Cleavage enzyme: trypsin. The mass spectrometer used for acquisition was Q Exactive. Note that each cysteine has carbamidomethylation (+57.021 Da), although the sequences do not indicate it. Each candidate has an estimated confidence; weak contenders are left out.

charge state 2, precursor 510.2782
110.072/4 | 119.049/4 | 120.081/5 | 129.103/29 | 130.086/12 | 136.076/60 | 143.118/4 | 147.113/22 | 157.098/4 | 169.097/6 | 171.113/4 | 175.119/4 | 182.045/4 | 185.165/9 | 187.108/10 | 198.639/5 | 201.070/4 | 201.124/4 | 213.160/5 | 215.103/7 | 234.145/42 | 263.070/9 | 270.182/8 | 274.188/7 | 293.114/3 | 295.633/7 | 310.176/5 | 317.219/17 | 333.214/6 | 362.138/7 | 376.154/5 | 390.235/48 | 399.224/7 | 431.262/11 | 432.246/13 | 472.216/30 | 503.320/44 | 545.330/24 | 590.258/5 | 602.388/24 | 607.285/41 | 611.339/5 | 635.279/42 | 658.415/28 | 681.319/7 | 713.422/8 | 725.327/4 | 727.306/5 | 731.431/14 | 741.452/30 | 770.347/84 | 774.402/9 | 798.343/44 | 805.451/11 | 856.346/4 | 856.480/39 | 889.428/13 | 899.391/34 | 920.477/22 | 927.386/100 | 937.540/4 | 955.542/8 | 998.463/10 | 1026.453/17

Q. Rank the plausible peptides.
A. VDM[+15.9949]IIDGLK - 99%

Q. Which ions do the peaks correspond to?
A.
856.48  y8-CH4SO
741.45  y7-CH4SO
129.10  y1-H2O
658.42  y6
545.33  y5
147.11  y1
920.48  y8
317.22  y3
432.25  y4
130.09  y1-NH3
805.45  y7
187.11  a2
362.14  b3
215.10  b2
Probably co-isolated: AERDYYEVLGVSK (3+), giving y2 234.15, y3 333.21, y4 390.24, b4 472.22, y5 503.32, y6 602.39, b5 635.28, y7 731.43, b6 798.34, b7 927.39, b8 1026.45